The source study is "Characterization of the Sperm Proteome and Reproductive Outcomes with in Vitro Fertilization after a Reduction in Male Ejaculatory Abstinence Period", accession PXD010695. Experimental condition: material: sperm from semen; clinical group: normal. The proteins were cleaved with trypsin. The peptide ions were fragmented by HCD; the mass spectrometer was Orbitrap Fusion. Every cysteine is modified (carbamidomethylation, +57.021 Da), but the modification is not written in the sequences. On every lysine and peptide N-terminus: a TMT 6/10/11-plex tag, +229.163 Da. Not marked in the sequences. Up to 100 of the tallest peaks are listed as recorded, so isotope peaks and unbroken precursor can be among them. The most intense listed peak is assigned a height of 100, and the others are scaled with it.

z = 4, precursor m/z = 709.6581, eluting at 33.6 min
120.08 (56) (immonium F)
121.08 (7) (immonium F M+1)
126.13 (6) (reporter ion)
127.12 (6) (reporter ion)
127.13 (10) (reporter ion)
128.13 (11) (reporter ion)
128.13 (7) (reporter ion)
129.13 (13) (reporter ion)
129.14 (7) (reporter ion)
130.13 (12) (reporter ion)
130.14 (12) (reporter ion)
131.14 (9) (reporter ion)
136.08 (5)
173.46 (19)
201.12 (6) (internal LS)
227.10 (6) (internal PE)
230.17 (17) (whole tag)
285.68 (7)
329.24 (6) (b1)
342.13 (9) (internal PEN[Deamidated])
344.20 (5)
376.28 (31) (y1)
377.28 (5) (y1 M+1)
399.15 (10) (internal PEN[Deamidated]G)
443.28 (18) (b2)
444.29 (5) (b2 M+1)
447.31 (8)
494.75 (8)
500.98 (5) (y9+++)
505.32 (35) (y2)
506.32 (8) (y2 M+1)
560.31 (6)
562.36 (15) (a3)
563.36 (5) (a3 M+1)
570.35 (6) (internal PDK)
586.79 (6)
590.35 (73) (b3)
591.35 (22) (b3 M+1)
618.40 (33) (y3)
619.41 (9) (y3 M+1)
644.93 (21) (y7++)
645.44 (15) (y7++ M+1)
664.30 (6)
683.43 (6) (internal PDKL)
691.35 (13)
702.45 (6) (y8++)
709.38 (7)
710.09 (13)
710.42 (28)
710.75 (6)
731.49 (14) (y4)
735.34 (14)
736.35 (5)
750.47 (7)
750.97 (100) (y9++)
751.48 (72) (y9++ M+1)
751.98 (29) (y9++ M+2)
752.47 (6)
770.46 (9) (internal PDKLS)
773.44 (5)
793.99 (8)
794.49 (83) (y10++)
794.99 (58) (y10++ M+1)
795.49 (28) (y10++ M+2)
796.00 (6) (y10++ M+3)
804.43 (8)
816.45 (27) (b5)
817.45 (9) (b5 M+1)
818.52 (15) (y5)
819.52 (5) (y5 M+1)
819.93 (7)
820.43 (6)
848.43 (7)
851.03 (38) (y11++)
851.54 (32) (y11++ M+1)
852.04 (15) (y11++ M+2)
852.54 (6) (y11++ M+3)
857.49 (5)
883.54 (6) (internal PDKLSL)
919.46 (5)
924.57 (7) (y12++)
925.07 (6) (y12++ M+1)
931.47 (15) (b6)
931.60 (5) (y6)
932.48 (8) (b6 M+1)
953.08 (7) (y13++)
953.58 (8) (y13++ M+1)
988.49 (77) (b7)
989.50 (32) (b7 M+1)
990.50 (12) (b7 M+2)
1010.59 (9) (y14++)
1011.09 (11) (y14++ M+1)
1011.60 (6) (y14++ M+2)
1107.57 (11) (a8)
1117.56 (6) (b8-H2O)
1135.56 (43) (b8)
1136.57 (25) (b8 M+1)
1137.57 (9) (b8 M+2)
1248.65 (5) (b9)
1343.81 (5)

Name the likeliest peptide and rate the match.
VNFPEN[Deamidated]GFLSPDKLSLLEK
Probability: 0.99

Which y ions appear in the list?
y1, y2, y3, y4, y5, y6, y7, y8, y9, y10, y11, y12, y13 and y14.

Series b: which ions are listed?
b1, b2, b3, b5, b6, b7, b8 and b9.